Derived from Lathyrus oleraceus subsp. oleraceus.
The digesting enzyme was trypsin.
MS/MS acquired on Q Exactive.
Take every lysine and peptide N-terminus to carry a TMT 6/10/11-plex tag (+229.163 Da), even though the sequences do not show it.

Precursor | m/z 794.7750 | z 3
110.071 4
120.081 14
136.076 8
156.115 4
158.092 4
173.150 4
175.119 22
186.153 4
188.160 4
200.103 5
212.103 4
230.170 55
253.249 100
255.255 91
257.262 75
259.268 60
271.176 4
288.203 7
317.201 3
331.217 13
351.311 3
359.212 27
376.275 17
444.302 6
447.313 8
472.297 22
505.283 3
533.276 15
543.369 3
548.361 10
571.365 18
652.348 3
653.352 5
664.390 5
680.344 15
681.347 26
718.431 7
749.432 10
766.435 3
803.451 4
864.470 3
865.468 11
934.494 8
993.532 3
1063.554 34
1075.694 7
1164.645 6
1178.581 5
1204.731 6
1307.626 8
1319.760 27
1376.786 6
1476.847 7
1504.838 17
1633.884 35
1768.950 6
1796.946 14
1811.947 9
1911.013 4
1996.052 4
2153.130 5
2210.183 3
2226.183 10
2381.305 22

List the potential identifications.
ELVFKEDGQEYAQVLR (confident)

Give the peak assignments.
{"imm(F)": 120.081, "imm(Y)": 136.076, "y(1)-NH3": 158.092, "y(1)": 175.119, "cleaved tag": 230.170, "y(2)-NH3": 271.176, "y(2)": 288.203, "a(1)": 331.217, "b(1)": 359.212, "a(2)": 444.302, "b(2)": 472.297, "a(3)": 543.369, "b(3)": 571.365, "b(4)": 718.431, "y(6)": 749.432, "b(12)++": 934.494, "y(9)": 1063.554, "b(5)": 1075.694, "y(10)": 1178.581, "b(6)": 1204.731, "y(11)": 1307.626, "b(7)": 1319.760, "b(8)": 1376.786, "a(9)": 1476.847, "b(9)": 1504.838, "b(10)": 1633.884, "a(11)": 1768.950, "b(11)": 1796.946, "y(13)": 1811.947, "y(14)": 1911.013, "b(13)": 1996.052}